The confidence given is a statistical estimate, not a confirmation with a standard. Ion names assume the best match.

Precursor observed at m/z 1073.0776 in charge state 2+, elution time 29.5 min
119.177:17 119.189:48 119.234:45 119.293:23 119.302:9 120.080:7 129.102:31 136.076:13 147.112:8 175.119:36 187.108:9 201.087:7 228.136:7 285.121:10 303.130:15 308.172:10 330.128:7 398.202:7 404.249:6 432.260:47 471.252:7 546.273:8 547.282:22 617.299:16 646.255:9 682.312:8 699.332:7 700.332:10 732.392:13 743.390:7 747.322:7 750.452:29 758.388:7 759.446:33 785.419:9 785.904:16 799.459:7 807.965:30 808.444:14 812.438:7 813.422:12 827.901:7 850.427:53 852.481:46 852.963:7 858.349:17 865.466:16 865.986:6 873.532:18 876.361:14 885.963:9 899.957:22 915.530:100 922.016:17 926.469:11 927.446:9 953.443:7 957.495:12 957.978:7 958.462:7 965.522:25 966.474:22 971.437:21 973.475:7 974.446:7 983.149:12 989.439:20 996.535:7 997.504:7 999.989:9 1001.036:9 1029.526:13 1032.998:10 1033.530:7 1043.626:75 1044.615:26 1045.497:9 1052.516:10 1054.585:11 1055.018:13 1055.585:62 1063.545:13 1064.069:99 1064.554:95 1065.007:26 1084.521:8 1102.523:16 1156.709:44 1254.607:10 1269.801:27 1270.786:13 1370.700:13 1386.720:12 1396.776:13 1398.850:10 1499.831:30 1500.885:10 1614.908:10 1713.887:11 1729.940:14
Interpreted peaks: [(175.119, "y1"), (285.121, "b4-H2O"), (303.130, "b4"), (398.202, "b5-H2O"), (432.260, "y3"), (547.282, "y4"), (646.255, "b7"), (747.322, "b8"), (750.452, "y13^2"), (759.446, "y6"), (807.965, "y14^2"), (858.349, "b9-H2O"), (865.466, "y15^2"), (876.361, "b9"), (915.530, "y8"), (922.016, "y16^2"), (965.522, "y17^2"), (971.437, "b10-H2O"), (989.439, "b10"), (1001.036, "y18^2"), (1043.626, "y9"), (1064.069, "prec-H2O^2"), (1064.554, "prec-NH3^2"), (1084.521, "b11-H2O"), (1102.523, "b11"), (1156.709, "y10"), (1269.801, "y11"), (1386.720, "b14"), (1398.850, "y12"), (1614.908, "y14"), (1713.887, "b17"), (1729.940, "y15")]
Peptide call: SGASIDDTELIKGVLVDKER (confidence 99%)
Calculated mass: 2144.1325 Da
Bond coverage: 15 of 19
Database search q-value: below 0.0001
Measured neutral mass: 2144.141 Da

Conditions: Organisms in this study: Nitratidesulfovibrio vulgaris str. Hildenborough and Methanococcus maripaludis S2. Cleaved with trypsin. For these measurements the instrument was Orbitrap Exploris 480 and fragmentation was done by HCD.